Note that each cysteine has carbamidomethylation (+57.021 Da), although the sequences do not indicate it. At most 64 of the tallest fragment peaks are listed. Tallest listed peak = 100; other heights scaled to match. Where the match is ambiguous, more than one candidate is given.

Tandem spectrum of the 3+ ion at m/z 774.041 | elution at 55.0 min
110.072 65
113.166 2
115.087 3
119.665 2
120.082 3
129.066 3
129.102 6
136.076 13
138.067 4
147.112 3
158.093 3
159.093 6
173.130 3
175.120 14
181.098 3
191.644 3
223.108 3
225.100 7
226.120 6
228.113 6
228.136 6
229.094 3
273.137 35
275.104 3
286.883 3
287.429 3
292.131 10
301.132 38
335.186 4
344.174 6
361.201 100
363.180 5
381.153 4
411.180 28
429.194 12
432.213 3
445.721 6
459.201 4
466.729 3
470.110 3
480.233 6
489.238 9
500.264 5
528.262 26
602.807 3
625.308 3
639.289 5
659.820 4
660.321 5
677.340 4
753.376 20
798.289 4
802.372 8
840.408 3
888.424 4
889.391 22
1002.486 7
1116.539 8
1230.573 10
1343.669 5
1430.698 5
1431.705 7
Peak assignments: 110.07: imm(H) | 136.08: imm(Y) | 158.09: y1-NH3 | 159.09: imm(W) | 175.12: y1 | 225.10: int HS | 226.12: int PQ | 228.14: int QV | 229.09: int NN | 273.14: a2 | 292.13: int YQ | 301.13: b2 | 344.17: y2-NH3 | 361.20: y2 | 363.18: int PQH | 411.18: b3-H2O | 429.19: b3 | 445.72: b7^2 | 459.20: y3-NH3 | 480.23: b8-H2O^2 | 489.24: b8^2 | 500.26: a4 | 528.26: b4 | 602.81: b10^2 | 625.31: b5 | 639.29: y4 | 659.82: b11^2 | 660.32: b11^2 isotope | 677.34: int PQHSLN | 753.38: b6 | 802.37: y5 | 888.42: y14-NH3^2 | 889.39: y6 | 1002.49: y7 | 1116.54: y8 | 1230.57: y9 | 1343.67: y10 | 1430.70: y11 | 1431.71: b12
ID: HYQVPQHSLNNLSYYDWR
Est. probability: 99%
Modifications: none | Elemental formula: C106H146N30O30 | Calculated mass: 2319.0821 Da | Intensity explained: 88% | Bonds covered: 15 of 17 | Measured neutral mass: 2319.101 Da | Order not fixed by the main ion series: H1-Y2, Y15-D16

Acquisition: The sample was digested using trypsin. The instrument in this experiment was Orbitrap Fusion Lumos; ions were fragmented by HCD.